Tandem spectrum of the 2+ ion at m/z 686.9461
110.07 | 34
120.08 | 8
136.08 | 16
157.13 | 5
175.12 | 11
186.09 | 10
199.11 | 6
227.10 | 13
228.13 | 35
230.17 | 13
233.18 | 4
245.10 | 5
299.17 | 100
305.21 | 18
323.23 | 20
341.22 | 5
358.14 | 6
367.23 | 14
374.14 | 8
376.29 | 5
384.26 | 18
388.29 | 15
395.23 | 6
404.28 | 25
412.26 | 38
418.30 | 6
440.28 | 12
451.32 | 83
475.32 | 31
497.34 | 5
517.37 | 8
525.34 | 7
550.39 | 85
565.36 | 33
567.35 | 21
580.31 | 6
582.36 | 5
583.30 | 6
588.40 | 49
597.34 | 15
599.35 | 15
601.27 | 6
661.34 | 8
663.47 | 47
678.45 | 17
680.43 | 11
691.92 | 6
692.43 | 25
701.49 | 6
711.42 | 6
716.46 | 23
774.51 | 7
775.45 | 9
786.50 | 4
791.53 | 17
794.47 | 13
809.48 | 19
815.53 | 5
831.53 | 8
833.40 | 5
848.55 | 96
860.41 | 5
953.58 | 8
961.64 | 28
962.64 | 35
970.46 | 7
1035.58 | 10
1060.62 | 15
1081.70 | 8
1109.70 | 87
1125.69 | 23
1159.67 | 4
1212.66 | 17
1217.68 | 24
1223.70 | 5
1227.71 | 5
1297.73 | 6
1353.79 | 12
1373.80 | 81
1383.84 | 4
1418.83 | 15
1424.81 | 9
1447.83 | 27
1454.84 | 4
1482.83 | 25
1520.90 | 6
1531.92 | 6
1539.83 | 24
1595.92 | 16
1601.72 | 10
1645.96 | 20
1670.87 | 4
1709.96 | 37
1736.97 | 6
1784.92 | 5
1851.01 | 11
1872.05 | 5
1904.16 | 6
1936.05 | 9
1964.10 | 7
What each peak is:
  451.32 y1
  550.39 y2
  663.47 y3
  791.53 y4
  848.55 y5
  961.64 y6
  228.13 b2
  299.17 b3
  412.26 b4
  525.34 b5
  582.36 b6
  774.51 y4-NH3
  831.53 y5-NH3
  395.23 b4-NH3
  384.26 a4
  497.34 a5
  341.22 internal-QIV
  305.21 whole tag
Putative peptide: LNAILGQIVK[TMTpro] (very high, 99%)
Mods: a TMTpro tag on K10; Mass error: +0.2 ppm; Bond coverage: 8 of 9; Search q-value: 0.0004; Observed mass: 1371.878 Da; Stretches of unproven order: L1-N2

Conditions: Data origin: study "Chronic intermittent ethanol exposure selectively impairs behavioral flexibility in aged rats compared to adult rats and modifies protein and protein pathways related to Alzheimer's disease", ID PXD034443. Source species: Rattus norvegicus. Proteolysis was carried out with trypsin. Measurements were performed with Q Exactive HF as the instrument.